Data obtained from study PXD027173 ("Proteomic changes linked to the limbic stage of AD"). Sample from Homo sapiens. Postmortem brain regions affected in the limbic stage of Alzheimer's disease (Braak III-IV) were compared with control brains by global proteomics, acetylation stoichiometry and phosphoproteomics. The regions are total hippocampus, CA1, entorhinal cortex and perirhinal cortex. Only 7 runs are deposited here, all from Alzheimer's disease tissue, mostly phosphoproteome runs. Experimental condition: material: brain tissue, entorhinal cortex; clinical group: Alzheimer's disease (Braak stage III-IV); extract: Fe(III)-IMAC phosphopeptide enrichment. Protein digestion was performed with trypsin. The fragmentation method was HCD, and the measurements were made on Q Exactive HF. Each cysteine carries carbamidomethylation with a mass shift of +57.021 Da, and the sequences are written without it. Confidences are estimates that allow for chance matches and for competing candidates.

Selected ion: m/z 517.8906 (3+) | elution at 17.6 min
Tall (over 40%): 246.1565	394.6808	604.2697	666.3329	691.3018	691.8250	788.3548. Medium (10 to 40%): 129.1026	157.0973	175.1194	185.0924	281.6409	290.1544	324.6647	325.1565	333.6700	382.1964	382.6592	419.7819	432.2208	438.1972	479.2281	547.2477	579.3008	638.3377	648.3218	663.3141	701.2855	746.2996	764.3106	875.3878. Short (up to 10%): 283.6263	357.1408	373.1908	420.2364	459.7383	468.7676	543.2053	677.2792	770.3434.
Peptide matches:
1. AGS[Phospho]RPQSPSGDADAR: 99%
Modified residues: phosphorylation on S3 | Molecular formula: C57H95N22O27P | Share of listed intensity explained: 80% | Bonds covered: 8 of 14 | From protein: Kelch repeat and BTB domain-containing protein 11 (KBTBD11, O94819) | Position in protein: 308-322 | Order taken from the database: A1-Q6, A12-D13
Identified fragments: y2 at 246.1565, y8²⁺ at 394.6808, y7 at 691.3018, y8 at 788.3548, y6 at 604.2697, b7-H3PO4 at 666.3329, y14-H3PO4²⁺ at 691.8250, b7-H3PO4²⁺ at 333.6700, y4 at 432.2208, b6-H3PO4 at 579.3008, b7-H2O at 746.2996, y5 at 547.2477, int. SP at 185.0924, b7 at 764.3106, y9²⁺ at 438.1972, int. SP-CO at 157.0973, y13-H3PO4²⁺ at 663.3141, b8-H3PO4²⁺ at 382.1964, y9 at 875.3878, b7²⁺ at 382.6592, y1 at 175.1194, b6-H3PO4²⁺ at 290.1544, int. PSGDAD at 543.2053, y8-H2O at 770.3434, b6 at 677.2792, int. PSGD at 357.1408